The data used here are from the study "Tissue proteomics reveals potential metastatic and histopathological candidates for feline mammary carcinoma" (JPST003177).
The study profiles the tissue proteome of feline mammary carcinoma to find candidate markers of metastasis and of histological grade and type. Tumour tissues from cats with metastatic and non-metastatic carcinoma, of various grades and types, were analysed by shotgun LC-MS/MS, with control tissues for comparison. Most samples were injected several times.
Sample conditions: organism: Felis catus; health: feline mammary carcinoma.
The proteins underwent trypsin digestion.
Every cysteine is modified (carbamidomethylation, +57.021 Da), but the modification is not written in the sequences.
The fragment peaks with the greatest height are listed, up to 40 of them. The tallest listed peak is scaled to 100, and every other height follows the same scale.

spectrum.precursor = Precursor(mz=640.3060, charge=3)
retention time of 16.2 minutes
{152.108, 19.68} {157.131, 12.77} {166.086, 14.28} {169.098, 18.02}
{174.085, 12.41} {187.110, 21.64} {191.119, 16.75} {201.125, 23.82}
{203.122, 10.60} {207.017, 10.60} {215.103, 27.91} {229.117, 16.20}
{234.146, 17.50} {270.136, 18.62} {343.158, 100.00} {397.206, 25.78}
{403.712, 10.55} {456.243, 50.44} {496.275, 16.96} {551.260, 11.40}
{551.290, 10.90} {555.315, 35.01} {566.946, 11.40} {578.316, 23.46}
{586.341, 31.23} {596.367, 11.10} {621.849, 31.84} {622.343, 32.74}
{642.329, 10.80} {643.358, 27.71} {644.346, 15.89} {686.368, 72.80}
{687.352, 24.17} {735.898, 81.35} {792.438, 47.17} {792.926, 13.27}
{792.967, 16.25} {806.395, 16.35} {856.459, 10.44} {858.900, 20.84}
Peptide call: TTPPQLDSDGTYFVYSK
Probability: 0.90
Also possible: none
PTMs: none | Elemental formula: C87H127N19O30 | Matched intensity: 14%
Peaks accounted for:
ion	m/z
y2	234.146
y4	496.275
y5	643.358
y6	806.395
y6++	403.712
y15++	858.900
b4	397.206